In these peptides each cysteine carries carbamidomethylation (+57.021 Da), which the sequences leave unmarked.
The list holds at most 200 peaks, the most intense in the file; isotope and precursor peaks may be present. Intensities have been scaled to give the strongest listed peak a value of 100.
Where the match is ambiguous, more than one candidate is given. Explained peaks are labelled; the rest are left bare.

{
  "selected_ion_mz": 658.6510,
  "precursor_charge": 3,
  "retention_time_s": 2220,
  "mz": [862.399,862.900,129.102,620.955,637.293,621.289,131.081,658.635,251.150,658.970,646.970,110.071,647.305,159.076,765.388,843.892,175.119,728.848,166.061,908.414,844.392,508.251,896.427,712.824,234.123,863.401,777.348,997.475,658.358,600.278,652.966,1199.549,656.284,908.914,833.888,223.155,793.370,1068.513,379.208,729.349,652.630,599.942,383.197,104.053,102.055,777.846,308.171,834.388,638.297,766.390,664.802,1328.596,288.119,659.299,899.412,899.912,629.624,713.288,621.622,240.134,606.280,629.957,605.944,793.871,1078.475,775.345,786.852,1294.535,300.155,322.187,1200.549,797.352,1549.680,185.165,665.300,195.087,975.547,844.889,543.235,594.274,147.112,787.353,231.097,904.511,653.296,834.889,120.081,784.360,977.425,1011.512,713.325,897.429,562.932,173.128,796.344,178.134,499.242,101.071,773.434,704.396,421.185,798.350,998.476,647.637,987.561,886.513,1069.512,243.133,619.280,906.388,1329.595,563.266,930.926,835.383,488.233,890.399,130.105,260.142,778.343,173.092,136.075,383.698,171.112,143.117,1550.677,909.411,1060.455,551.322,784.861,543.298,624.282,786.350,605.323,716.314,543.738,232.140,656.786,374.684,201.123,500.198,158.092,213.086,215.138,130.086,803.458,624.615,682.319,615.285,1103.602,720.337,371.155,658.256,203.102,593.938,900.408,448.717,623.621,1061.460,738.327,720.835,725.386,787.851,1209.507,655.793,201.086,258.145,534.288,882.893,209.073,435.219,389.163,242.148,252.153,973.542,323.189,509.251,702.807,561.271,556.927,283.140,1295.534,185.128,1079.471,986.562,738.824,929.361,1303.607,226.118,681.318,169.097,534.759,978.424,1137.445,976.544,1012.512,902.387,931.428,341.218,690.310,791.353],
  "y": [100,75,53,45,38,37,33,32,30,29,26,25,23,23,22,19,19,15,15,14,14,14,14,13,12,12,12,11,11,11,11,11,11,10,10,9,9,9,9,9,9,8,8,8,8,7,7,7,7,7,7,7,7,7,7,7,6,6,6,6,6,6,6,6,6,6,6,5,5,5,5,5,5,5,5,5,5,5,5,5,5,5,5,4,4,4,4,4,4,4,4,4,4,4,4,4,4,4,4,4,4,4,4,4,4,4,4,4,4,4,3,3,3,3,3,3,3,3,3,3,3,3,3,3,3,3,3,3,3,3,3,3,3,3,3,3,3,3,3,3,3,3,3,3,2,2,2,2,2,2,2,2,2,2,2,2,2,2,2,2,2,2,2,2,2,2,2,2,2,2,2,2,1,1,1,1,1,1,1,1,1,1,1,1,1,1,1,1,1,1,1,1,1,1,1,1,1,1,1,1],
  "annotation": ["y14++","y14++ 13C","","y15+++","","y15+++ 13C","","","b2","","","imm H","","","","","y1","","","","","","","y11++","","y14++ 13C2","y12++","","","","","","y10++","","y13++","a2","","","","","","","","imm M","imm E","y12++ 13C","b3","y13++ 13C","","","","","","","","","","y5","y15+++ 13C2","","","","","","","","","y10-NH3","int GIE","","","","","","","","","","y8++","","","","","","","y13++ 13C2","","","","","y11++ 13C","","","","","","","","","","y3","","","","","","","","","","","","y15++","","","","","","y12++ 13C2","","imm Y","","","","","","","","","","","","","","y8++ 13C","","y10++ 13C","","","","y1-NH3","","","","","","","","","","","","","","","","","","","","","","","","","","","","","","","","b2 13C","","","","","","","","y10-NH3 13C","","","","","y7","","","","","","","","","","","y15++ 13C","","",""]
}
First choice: LHGIEIPERTDYEMDR
How sure: very high
Monoisotopic mass: 1972.9313 Da
Share of listed intensity explained: 34%
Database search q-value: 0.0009
From protein: Iron-sulfur cluster co-chaperone protein HscB (HSCB, Q8IWL3)
Protein's organism: Homo sapiens
Precursor neutral mass: 1972.931 Da
Order taken from the database: P7-E8, T10-D11, Y12-E13, M14-D15
Probably mixed in: SAETEKEMATMKEEFGR (3+, m/z 658.64): b2 159.076, y2 232.140, b3 288.119, y3 379.208, b4 389.163, y4 508.251, y5 637.293, y6 765.388, b7 775.345, y7 896.427, b8 906.388, b9 977.425, y8 997.475, y9 1068.513, b10 1078.475, y10 1199.549, b11 1209.507, y11 1328.596

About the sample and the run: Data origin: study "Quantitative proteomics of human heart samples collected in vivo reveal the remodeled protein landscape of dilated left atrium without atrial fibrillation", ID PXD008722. In terms of species, the sample is from Homo sapiens. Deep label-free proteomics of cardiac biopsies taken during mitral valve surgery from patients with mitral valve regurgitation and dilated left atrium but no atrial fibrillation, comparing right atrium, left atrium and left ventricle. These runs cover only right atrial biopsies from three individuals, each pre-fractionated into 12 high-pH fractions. Peptides were produced with trypsin as the protease. The instrument in this experiment was Q Exactive; ions were fragmented by HCD.